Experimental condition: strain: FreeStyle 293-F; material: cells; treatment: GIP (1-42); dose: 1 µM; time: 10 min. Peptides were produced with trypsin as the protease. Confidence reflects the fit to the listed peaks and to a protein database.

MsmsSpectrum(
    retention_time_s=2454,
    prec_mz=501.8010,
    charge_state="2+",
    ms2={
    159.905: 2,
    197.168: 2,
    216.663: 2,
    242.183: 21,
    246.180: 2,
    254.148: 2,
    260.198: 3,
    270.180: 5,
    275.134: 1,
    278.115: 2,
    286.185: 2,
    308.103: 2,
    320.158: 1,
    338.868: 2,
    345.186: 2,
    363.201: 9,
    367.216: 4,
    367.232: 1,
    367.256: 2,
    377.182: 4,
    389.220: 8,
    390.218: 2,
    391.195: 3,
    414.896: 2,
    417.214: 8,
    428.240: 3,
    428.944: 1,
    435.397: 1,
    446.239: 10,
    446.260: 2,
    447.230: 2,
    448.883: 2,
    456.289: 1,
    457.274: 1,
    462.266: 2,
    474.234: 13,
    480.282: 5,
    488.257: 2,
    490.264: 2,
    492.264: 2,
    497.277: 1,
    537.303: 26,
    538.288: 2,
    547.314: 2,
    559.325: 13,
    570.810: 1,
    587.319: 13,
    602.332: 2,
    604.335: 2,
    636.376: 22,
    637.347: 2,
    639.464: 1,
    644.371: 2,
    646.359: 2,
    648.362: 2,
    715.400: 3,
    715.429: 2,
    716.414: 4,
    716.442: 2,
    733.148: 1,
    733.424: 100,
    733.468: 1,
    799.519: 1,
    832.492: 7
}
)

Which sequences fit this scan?
#1 [Carbamidomethyl]-LVPVGYGIK (confidence 85%)

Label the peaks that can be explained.
733.42  y7
537.30  y5
636.38  y6
242.18  a2
474.23  internal PVGYG
587.32  internal PVGYGI
417.21  internal PVGY
832.49  y8
270.18  b2
480.28  y4
367.22  y7++
377.18  internal VGYG
391.20  internal GYGI
260.20  y2
278.12  internal GYG
254.15  internal PVG
320.16  internal VGY
367.23  b3